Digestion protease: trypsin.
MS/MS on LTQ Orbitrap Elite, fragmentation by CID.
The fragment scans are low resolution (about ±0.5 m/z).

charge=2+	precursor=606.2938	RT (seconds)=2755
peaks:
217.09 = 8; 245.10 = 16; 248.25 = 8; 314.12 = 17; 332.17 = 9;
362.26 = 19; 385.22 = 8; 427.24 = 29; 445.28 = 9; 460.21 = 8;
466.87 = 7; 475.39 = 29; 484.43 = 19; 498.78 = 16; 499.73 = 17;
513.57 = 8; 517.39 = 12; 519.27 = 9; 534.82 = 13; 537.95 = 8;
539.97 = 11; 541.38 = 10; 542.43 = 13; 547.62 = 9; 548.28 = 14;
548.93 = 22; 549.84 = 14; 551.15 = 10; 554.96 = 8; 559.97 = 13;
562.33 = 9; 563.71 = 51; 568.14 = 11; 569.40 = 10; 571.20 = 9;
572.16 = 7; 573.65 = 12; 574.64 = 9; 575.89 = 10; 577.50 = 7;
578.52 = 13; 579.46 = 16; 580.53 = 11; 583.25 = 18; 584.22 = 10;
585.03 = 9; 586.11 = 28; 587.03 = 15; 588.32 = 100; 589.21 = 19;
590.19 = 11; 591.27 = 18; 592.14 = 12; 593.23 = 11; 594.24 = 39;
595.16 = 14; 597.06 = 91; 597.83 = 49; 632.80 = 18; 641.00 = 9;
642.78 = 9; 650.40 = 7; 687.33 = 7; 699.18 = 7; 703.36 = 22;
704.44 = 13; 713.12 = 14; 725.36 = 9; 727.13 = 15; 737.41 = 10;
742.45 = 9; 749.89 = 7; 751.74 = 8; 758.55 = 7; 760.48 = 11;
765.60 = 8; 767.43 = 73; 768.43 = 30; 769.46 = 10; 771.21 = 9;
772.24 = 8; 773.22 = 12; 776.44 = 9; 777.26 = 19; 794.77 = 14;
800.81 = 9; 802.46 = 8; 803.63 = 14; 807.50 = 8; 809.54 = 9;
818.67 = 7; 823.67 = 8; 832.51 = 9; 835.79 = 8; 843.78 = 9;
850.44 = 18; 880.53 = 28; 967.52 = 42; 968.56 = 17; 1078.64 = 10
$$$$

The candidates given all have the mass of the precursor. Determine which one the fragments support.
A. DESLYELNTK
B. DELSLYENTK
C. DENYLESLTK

Chosen: A (DESLYELNTK). b and y ions with a match: 13 for A, 10 for B and 7 for C.

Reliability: 99%
Assignments: 217.09: a2; 245.10: b2; 248.25: y2; 314.12: b3-H2O; 332.17: b3; 362.26: y3; 427.24: b4-H2O; 445.28: b4; 475.39: y4; 484.43: y8²⁺; 548.93: y9²⁺; 597.06: p-H2O²⁺; 737.41: b6; 767.43: y6; 768.43: y6+i; 850.44: b7; 880.53: y7; 967.52: y8; 968.56: y8+i